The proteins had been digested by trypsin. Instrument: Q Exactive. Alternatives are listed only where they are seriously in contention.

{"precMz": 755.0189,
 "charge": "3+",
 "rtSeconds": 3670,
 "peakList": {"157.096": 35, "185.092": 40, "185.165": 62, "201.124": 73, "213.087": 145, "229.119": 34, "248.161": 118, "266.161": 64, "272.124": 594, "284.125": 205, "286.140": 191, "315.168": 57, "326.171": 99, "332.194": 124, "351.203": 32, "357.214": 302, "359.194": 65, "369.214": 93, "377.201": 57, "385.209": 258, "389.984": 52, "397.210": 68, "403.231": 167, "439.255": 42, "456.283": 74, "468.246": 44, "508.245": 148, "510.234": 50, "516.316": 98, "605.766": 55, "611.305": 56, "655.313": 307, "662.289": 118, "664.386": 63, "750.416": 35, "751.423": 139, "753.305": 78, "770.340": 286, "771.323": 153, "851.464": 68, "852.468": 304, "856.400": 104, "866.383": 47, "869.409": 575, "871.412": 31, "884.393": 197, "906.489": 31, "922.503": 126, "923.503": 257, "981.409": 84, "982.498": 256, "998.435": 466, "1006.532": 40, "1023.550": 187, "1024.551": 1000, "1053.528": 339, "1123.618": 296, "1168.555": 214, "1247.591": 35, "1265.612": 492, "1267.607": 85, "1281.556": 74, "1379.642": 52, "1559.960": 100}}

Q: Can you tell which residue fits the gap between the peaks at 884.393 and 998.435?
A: Gap 114.042: asparagine (N), residue mass 114.043.

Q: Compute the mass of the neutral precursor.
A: 2262.035 Da, i.e. (m/z − 1.00728) × 3.

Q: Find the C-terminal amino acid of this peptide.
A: Lysine (K)

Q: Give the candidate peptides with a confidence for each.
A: HKEDC(+57.02)TLNPDALVDFMETK - very strong

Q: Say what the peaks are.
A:
PD-CO internal 185.09
PD internal 213.09
y2 248.16
b2 266.16
PDA internal 284.13
y3-H2O 359.19
y3 377.20
PDAL internal 397.21
y4 508.25
b4 510.23
b10++ 605.77
PDALVD internal 611.31
y5 655.31
b6-H2O 753.31
y6 770.34
a7 856.40
b7-H2O 866.38
y7 869.41
b7 884.39
b8-NH3 981.41
y8 982.50
b8 998.44
y9 1053.53
y10 1168.56
y11-H2O 1247.59
y11 1265.61
b11 1281.56
y12 1379.64

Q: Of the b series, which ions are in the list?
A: b2, b4, b7, b8, b10 and b11.

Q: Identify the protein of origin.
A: L-allo-threonine aldolase (ltaA, A0A0B7GZ73, Treponema phagedenis), residues 307 to 325; the same sequence is also encoded elsewhere (other genes: 1).

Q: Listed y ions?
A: y2, y3, y4, y5, y6, y7, y8, y9, y10, y11 and y12.